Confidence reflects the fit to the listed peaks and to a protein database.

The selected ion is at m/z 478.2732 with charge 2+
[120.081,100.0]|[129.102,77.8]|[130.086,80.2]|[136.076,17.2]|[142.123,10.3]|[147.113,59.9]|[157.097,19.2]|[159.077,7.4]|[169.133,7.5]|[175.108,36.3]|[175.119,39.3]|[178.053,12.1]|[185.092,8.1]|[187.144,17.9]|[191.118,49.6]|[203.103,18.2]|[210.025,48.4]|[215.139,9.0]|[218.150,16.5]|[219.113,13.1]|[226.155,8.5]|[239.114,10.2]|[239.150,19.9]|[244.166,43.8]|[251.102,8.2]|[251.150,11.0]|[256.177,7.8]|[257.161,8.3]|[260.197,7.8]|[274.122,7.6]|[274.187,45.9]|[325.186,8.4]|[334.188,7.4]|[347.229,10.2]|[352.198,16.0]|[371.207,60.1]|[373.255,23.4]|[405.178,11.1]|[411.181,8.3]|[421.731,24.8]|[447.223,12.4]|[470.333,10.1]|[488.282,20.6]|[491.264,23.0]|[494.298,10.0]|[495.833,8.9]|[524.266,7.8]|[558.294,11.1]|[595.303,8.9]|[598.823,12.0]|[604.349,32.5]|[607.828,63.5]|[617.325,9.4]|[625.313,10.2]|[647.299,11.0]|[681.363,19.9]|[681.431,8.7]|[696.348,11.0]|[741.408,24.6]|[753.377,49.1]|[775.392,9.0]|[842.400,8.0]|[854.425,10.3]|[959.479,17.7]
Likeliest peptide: LTHLC[Carbamidomethyl]LAK
Assignment confidence: 0.99
Calculated mass: 954.5321 Da
Precursor error: -0.2 ppm
Measured neutral mass: 954.532 Da
Labelled peaks:
mz,ion
129.102,y1-H2O
130.086,y1-NH3
147.113,y1
187.144,a2
215.139,b2
218.150,y2
334.188,b3-H2O
352.198,b3
371.207,y6++
411.181,internal HLC[Carbamidomethyl]
421.731,y7++
491.264,y4
524.266,internal HLC[Carbamidomethyl]L
604.349,y5
625.313,b5
741.408,y6
Probably co-isolated: AFVRPSGTEDVVR/3 at m/z 478.25, with y1 175.119, b2 219.113, y2 274.187, y3 373.255, y4 488.282, y5 617.325, y7 775.392, y9 959.479

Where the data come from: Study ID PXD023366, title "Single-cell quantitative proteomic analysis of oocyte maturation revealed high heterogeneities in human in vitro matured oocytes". Species of origin: Homo sapiens. Recorded for this sample: material: oocyte (single cell); time: germinal vesicle stage; treatment: none (immature). Enzymatic digestion was performed using trypsin. Tandem mass spectra were obtained on Q Exactive HF by means of HCD fragmentation.